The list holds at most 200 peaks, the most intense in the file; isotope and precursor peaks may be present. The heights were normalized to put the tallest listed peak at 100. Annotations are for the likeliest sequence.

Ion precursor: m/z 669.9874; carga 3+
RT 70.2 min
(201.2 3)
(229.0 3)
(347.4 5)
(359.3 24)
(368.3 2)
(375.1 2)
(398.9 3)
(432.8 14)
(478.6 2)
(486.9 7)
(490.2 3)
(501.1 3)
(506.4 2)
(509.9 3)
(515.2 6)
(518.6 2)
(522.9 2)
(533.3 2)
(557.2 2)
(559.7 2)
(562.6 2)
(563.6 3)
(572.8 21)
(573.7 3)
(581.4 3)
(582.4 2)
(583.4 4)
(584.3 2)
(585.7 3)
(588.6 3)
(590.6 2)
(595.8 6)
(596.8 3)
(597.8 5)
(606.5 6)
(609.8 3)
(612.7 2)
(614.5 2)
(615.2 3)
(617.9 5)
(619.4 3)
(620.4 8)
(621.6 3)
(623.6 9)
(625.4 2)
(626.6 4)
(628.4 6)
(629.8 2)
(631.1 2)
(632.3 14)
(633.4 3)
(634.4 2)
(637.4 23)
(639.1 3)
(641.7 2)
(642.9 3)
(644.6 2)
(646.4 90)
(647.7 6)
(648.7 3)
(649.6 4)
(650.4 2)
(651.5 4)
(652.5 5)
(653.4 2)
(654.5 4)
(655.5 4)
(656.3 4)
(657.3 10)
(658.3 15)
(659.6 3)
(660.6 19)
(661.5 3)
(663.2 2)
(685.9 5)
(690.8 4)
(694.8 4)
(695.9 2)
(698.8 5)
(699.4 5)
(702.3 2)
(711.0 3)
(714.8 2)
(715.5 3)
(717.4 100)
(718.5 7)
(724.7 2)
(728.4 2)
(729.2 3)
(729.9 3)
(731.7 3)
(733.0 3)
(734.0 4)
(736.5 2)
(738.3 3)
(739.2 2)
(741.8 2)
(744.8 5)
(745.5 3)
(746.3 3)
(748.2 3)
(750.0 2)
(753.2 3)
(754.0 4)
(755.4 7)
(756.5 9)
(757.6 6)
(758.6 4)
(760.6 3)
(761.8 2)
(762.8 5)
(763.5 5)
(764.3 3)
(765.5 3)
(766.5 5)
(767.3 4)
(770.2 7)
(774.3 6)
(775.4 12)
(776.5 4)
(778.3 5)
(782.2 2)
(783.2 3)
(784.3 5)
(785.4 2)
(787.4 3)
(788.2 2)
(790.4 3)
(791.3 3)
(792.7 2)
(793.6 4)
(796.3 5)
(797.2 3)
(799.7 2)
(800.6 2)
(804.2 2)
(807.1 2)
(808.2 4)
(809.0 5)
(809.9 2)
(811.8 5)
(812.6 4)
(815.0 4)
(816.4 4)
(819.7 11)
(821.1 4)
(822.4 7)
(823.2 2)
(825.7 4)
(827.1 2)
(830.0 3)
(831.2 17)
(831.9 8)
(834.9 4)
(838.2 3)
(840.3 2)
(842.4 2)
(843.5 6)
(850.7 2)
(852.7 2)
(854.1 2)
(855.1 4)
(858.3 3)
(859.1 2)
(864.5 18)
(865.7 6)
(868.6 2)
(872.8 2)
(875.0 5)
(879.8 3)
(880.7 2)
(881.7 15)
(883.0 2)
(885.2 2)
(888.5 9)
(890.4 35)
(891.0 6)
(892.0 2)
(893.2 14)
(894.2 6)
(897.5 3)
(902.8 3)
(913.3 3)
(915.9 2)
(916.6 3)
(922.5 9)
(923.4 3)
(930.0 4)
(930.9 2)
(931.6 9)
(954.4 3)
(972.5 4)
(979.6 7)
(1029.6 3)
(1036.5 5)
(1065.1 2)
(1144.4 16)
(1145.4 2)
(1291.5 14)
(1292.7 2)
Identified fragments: 717.4 is y6, 646.4 is b11++, 890.4 is y15++, 359.3 is y6++, 637.4 is b11-H2O++, 572.8 is b10++, 864.5 is y7, 831.2 is b14++, 1144.4 is b10, 881.7 is y15-H2O++, 1291.5 is b11, 432.8 is y7++, 756.5 is b6, 931.6 is b16++, 922.5 is b16-H2O++, 620.4 is y5, 718.5 is y6 isotope, 843.5 is b7, 757.6 is b6 isotope, 1036.5 is y9, 972.5 is b8, 1029.6 is b9, 621.6 is y5 isotope, 533.3 is y4, 1292.7 is b11 isotope, 1145.4 is b10 isotope
Top hit: DLYNHISEGDFPSWSLK (99%)
Modified residues: none | Formula: C92H130N22O29 | Calculated mass: 2006.9374 Da | Precursor error: +1.5 ppm | Explained intensity: 41% | Cleavages seen: 11 of 16 | Neutral mass: 2006.940 Da | Order not shown by the fragments: D1-L2, Y3-I6, S15-L16

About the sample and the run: The analysed material came from Magallana gigas. Sample details: material: gill mitochondria. Protein digestion was performed with trypsin. Fragmentation technique: CID. Low-resolution MS/MS; allow 0.5 m/z on fragment masses.